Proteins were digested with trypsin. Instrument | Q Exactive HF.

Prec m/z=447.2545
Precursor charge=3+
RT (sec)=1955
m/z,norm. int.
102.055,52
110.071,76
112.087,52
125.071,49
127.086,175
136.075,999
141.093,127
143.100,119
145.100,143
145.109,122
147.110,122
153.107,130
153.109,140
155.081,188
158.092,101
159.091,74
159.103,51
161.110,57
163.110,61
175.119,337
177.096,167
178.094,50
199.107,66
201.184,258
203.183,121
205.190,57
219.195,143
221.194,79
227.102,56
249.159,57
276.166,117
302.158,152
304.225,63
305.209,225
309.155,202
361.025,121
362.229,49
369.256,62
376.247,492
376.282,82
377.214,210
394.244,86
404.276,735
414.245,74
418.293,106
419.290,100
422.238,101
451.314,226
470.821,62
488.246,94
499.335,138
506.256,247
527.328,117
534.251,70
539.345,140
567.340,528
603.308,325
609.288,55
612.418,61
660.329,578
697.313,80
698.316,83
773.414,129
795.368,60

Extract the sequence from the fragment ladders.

The precursor, m/z 447.2545 with charge state 3+, has neutral mass 1338.742 Da.

y-ion series, C-terminus onward, starting at 19.018 (water plus a proton):
y1 175.119: +156.101 = R
y2 276.166: +101.047 = T
y3 377.214: +101.048 = T
y4 506.256: +129.042 = E
y5 603.308: +97.052 = P
y6 660.329: +57.021 = G
y7 773.414: +113.085 = L/I
From the end of the y ladder to the whole peptide (MH+): 566.33 = a mass that would fit V + Y, after taking off the terminal +304.21

b ladder as read from the N-terminus, with a proton (1.007) as the base:
b1 404.276: +403.269 = V with the terminal +304.21
b2 567.340: +163.064 = Y

Sequence matched: [+304.2054]-VYLGPETTR (theoretical mass 1338.745 Da). The masses do not tell L from I, so that choice is not read from the ladders.

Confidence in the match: high, 99%
Fragment annotation: imm(E) at 102.06, imm(R-NH3) at 112.09, int(GP-CO) at 127.09, imm(Y) at 136.08, int(GP) at 155.08, y1-NH3 at 158.09, y1 at 175.12, int(PE-CO) at 199.11, int(PE) at 227.10, y2 at 276.17, y5 2+ at 302.16, a1 at 376.28, y3 at 377.21, b1 at 404.28, y4-H2O at 488.25, y4 at 506.26, a2 at 539.35, b2 at 567.34, y5 at 603.31, y6 at 660.33, y7 at 773.41